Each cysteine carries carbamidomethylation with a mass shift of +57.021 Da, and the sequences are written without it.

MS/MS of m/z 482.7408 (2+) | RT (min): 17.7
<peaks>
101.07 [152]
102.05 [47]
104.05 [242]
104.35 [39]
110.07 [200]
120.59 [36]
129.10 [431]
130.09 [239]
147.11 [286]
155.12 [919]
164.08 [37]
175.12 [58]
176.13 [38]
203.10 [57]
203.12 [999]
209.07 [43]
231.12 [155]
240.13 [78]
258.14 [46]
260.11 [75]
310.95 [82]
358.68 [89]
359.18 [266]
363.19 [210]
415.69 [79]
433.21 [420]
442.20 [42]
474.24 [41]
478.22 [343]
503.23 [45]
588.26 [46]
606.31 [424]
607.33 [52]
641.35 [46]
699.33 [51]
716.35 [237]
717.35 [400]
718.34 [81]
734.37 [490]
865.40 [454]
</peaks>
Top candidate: VMQKDSEK
Match confidence: 0.99
Theoretical neutral mass: 963.4695 Da | Matched intensity: 75% | Bond coverage: 6 of 7 | Source protein: 26S proteasome regulatory subunit 8 (PSMC5, P62195) | Residues: 390-397 | Protein's organism: Homo sapiens | Neutral mass: 963.467 Da | Order not fixed by the main ion series: S6-E7
What each peak is: 101.07 is Q immonium, 102.05 is E immonium, 104.05 is M immonium, 129.10 is y1-H2O+, 130.09 is y1-NH3+, 147.11 is y1+, 203.12 is a2+, 231.12 is b2+, 258.14 is y2-H2O+, 260.11 is int MQ, 358.68 is y6-H2O++, 359.18 is b3+, 363.19 is y3+, 433.21 is y7++, 474.24 is p-NH3++, 478.22 is y4+, 503.23 is int MQKD, 606.31 is y5+, 716.35 is y6-H2O+, 717.35 is y6-NH3+, 734.37 is y6+, 865.40 is y7+

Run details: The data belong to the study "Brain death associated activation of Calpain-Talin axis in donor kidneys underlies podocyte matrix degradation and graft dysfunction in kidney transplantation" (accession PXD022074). Organism: Homo sapiens. Experimental condition: run type: fraction series; material: kidney cortex biopsy, pooled; fraction: gel slice 14. Proteins were cut into peptides with trypsin. The mass spectrometer was Q Exactive HF.